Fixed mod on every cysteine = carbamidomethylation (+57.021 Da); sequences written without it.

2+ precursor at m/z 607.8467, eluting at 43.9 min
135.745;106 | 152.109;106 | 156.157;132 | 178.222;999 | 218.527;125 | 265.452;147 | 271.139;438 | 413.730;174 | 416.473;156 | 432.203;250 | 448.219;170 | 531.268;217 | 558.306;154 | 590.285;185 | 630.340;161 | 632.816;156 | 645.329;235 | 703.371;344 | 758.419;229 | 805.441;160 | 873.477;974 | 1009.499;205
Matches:
#1 VK(+114.04)GLLAAGTDR	0.99
Modified residues: a diglycine remnant of ubiquitin on K2 | Chemical formula: C51H91N17O17 | Calculated mass: 1213.6779 Da | Precursor error: +0.8 ppm | Cleavages seen: 5 of 10 | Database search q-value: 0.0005 | Taxon: Homo sapiens | Residues whose order the peaks leave open: G3-L4, G8-R11
What each peak is: 873.477 -> y9; 703.371 -> y7; 590.285 -> y6; 448.219 -> y4; 558.306 -> y10++

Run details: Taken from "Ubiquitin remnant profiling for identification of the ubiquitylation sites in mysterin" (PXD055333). The sample analysed here came from Homo sapiens. Sample conditions: strain: HEK293T; material: cells; genotype: mysterin RING finger mutant (H4014N) overexpression; extract: K-ε-GG ubiquitin remnant peptide enrichment. Peptides were produced with trypsin as the protease. The instrument was Orbitrap Fusion Lumos, and the fragmentation method was HCD.